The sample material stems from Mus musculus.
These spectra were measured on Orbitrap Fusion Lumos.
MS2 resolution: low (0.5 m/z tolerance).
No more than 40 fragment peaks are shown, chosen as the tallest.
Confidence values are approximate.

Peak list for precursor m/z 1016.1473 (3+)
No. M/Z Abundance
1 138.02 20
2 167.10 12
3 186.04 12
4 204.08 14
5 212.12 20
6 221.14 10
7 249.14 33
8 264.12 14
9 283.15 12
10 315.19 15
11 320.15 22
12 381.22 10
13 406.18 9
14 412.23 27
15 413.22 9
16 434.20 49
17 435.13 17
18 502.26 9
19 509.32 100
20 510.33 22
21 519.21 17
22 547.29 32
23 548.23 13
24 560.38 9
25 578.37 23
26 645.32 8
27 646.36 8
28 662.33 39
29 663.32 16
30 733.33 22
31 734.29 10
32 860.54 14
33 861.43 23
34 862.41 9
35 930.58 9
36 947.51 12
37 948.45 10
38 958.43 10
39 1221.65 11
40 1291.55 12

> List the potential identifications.
(-h2o)-EHANIDAQSGSQAPNPSTTISPGKS(ph)PPPAK, probable / (-h2o)-EHANIDAQSGSQAPNPSTTIS(ph)PGKSPPPAK, outside chance
Too few site-determining ions to place the modification firmly.

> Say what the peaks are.
221.14 a2, 249.14 b2, 315.19 y3, 320.15 b3, 406.18 a4, 412.23 y4, 413.22 y4 isotope, 434.20 b4, 435.13 b4 isotope, 509.32 y5, 510.33 y5 isotope, 547.29 b5, 548.23 b5 isotope, 578.37 y6-H3PO4, 645.32 b6-NH3, 662.33 b6, 663.32 b6 isotope, 733.33 b7, 734.29 b7 isotope, 860.54 y9-H3PO4, 861.43 y8 or b8, 947.51 y10-H3PO4, 958.43 y9, 1291.55 b13

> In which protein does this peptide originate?
NAD-dependent protein deacetylase sirtuin-2 (Sirt2, Q8VDQ8), residues 348 to 377.

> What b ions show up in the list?
b2, b3, b4, b5, b6, b7 and b13.

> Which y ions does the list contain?
y3, y4, y5 and y9.